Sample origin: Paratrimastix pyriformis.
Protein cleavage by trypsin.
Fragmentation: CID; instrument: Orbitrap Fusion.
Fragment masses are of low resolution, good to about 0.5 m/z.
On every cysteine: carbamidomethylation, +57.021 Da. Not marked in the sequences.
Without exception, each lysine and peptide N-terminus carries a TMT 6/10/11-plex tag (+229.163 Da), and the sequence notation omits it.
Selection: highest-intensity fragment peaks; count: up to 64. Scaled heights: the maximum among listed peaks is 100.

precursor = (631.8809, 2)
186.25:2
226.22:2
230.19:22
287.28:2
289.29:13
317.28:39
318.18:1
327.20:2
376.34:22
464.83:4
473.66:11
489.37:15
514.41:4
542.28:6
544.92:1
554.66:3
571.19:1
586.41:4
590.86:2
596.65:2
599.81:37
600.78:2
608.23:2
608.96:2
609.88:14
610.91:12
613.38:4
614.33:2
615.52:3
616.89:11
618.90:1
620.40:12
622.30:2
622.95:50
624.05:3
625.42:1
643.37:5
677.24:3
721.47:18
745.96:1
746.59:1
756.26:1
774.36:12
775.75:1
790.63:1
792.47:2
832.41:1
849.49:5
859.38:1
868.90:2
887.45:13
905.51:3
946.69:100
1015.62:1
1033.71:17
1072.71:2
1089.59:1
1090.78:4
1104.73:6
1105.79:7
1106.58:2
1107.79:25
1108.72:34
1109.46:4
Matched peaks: {"p-H2O++": 622.95, "y1": 376.34, "y2": 489.37, "b6": 887.45, "y3": 620.40, "b5": 774.36, "b4": 643.37, "b3": 586.41}
First choice: NELGMLK (firm, 98%)
Mods: only the fixed ones
Formula: C50[13C]8H101N11[15N]2O15S
Bond coverage: 4 of 6
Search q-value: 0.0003
Protein match: Uncharacterized protein (PAPYR_6945, A0ABQ8UGP2)
Neutral mass: 1261.747 Da